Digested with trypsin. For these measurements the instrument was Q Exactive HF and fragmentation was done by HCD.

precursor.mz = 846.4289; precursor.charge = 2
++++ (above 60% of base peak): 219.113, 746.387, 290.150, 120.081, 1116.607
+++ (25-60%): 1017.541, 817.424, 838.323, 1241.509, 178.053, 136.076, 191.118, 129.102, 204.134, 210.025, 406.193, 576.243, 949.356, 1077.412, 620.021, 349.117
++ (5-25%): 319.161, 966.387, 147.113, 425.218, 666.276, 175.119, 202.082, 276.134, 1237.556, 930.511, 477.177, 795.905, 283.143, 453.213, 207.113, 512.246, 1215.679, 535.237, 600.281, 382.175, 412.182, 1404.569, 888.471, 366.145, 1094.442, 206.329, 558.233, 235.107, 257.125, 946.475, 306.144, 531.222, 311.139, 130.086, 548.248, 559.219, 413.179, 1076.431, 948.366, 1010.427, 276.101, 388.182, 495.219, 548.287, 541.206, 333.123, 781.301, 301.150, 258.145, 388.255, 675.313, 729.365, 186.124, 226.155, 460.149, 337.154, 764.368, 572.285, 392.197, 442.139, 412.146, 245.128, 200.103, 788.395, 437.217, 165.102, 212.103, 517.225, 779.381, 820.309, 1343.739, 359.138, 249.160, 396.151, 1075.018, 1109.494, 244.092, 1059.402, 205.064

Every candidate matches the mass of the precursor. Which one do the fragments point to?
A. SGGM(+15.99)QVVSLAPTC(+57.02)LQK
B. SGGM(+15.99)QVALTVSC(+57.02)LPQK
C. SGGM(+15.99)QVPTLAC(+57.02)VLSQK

A, which is SGGM(+15.99)QVVSLAPTC(+57.02)LQK.

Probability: 99%
Fragment annotation: 129.102 [y1-H2O+], 130.086 [y1-NH3+], 147.113 [y1+], 202.082 [b3+], 258.145 [y2-NH3+], 333.123 [int(GM(+15.99)Q)], 349.117 [b4+], 359.138 [int(PTC(+57.02))], 388.255 [y3+], 413.179 [b5-CH4SO+], 460.149 [b5-NH3+], 477.177 [b5+], 512.246 [b6-CH4SO+], 548.248 [a6+], 548.287 [y4+], 558.233 [b6-H2O+], 559.219 [b6-NH3+], 576.243 [b6+], 600.281 [int(PTC(+57.02)LQ)], 675.313 [b7+], 729.365 [y6-NH3+], 746.387 [y6+], 817.424 [y7+], 930.511 [y8+], 946.475 [b10+], 1017.541 [y9+], 1116.607 [y10+], 1215.679 [y11+], 1343.739 [y12+]